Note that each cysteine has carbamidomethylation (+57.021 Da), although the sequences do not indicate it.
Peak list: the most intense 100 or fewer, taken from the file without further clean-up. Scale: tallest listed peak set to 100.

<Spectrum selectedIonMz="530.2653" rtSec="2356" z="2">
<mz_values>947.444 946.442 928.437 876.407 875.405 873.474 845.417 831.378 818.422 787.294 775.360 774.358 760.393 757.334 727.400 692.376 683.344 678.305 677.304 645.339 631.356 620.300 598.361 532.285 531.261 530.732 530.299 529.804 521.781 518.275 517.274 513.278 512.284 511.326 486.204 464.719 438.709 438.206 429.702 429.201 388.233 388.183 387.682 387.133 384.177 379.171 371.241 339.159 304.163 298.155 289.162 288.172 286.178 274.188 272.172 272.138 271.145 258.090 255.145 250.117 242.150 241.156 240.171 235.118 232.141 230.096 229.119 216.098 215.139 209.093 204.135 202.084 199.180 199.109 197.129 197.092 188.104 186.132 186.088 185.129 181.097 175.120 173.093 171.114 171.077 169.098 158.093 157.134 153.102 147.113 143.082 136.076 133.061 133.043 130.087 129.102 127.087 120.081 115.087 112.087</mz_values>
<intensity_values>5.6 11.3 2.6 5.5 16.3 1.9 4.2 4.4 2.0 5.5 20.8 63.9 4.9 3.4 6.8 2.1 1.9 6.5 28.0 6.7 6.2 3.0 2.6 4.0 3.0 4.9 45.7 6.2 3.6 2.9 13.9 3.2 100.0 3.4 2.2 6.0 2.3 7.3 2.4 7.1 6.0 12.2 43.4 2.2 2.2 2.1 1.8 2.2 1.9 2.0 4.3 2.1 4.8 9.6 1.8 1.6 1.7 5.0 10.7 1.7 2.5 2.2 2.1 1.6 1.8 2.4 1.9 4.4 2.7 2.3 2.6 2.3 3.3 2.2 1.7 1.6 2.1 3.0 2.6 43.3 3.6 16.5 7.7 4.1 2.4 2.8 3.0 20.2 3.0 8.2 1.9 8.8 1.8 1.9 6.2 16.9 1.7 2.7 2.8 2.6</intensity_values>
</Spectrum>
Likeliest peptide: IATPCEVNR (prob. 99%)
Formula: C43H74N14O15S | Theoretical neutral mass: 1058.5179 Da | Error: -1.7 ppm | Bonds covered: 8 of 8 | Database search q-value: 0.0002 | Taxon: Bombyx mori | Neutral mass: 1058.516 Da
Peaks accounted for: 175.120 y(1) +R; 289.162 y(2) +N; 388.233 y(3) +V; 517.274 y(4) +E; 677.304 y(5) +C; 339.159 y(5)++; 774.358 y(6) +P; 387.682 y(6)++; 875.405 y(7) +T; 438.206 y(7)++; 946.442 y(8) +A; 185.129 b(2) +IA; 286.178 b(3) +T; 158.093 y(1)-NH3; 272.138 y(2)-NH3; 757.334 y(6)-NH3; 379.171 y(6)-NH3++; 429.201 y(7)-H2O++; 928.437 y(8)-H2O; 464.719 y(8)-H2O++; 157.134 a(2); 171.114 int. TP-CO; 173.093 int. AT; 181.097 int. TP-H2O; 199.109 int. TP; 229.119 int. EV; 230.096 int. PC-CO; 258.090 int. PC; 387.133 int. PCE; 486.204 int. PCEV; 112.087 immonium R-NH3; 133.043 immonium C(cam); 186.132 b(2) 13C; 388.183 y(6)++ 13C; 429.702 y(7)-H2O++ 13C; 438.709 y(7)++ 13C; 518.275 y(4) 13C; 678.305 y(5) 13C; 775.360 y(6) 13C; 876.407 y(7) 13C; 947.444 y(8) 13C

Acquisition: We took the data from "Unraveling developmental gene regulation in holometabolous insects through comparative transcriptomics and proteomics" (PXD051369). The biological source of the sample is Bombyx mori. Protein digestion was performed with trypsin. The instrument was Orbitrap Exploris 480, and the fragmentation method was HCD.